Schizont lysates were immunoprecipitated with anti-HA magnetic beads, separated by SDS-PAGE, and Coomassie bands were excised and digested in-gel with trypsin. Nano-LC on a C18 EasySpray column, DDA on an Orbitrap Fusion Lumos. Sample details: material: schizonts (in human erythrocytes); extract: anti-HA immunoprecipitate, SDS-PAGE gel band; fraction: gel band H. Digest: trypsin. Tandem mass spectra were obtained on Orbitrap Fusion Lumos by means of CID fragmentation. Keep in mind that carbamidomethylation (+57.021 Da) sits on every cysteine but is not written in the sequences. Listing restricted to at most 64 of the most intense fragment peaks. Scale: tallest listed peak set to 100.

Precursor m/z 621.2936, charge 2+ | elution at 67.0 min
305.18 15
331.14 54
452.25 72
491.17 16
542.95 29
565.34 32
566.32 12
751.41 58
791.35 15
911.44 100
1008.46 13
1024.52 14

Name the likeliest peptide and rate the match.
  CGLCWIFASK (confidence 0.99)

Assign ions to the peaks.
y3 305.18 | y4 452.25 | y5 565.34 | y6 751.41 | y7 911.44 | y8 1024.52 | b3 331.14 | b4 491.17 | b8 1008.46

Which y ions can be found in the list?
y3, y4, y5, y6, y7 and y8.

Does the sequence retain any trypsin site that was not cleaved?
Missed cleavages: none.

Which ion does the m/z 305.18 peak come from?
Assignment for m/z 305.18: y3, i.e. the last 3 residues (ASK), charge 1+.

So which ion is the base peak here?
m/z 911.44 is assigned as y7, that is, the last 7 residues (CWIFASK), charge 1+.